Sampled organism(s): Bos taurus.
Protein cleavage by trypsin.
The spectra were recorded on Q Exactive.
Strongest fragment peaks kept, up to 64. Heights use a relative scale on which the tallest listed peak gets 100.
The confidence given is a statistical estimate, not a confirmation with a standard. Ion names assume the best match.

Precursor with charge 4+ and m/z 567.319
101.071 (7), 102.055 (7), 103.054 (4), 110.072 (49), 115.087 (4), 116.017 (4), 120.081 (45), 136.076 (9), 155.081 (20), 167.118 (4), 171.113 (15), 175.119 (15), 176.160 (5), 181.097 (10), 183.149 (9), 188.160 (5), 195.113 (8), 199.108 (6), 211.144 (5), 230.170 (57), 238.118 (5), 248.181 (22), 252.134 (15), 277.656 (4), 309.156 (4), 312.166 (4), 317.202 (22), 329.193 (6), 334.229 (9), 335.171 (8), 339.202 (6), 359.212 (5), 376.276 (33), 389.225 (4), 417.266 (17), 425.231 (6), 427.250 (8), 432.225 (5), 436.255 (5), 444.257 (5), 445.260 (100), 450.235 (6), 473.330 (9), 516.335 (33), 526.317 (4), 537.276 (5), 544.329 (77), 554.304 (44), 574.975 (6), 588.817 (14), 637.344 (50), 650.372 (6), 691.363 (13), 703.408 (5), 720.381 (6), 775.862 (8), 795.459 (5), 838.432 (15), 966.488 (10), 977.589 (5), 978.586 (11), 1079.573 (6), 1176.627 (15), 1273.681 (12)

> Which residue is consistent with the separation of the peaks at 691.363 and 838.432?
Gap: 147.069 | Match: phenylalanine (F) | Residue mass: 147.068

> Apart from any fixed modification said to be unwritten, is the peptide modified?
Yes, report a TMT 6/10/11-plex tag on the N-terminus.

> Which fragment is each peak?
imm(Q) at 101.071; imm(H) at 110.072; imm(F) at 120.081; int PG at 155.081; int PP-CO at 167.118; int PT-CO at 171.113; y1 at 175.119; int PT-H2O at 181.097; int PL-CO at 183.149; int PP at 195.113; int PT at 199.108; int PL at 211.144; cleaved tag at 230.170; int PPG at 252.134; y5²⁺ at 277.656; y3-NH3 at 312.166; b1 at 317.202; y3 at 329.193; int PLQ at 339.202; a2 at 417.266; y11³⁺ at 425.231; b2-H2O at 427.250; int PPLQ at 436.255; b2 at 445.260; int PPGPT at 450.235; a3 at 516.335; b3-H2O at 526.317; y5-NH3 at 537.276; b3 at 544.329; y5 at 554.304; y16³⁺ at 574.975; y10²⁺ at 588.817; y11²⁺ at 637.344; y6 at 691.363; int PPLQFH at 720.381; b6 at 795.459; y7 at 838.432; y8 at 966.488; y9 at 1079.573; y10 at 1176.627; y11 at 1273.681

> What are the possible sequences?
[TMT6plex]-SQVPPGPTPPLQFHPQGPR
Assignment confidence: 90%

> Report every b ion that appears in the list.
b1, b2, b3 and b6.

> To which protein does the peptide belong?
Primary amine oxidase, liver isozyme (Q29437), residues 303 to 321; number of other genes with the same peptide: 1.

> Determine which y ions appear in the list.
y1, y3, y5, y6, y7, y8, y9, y10, y11 and y16.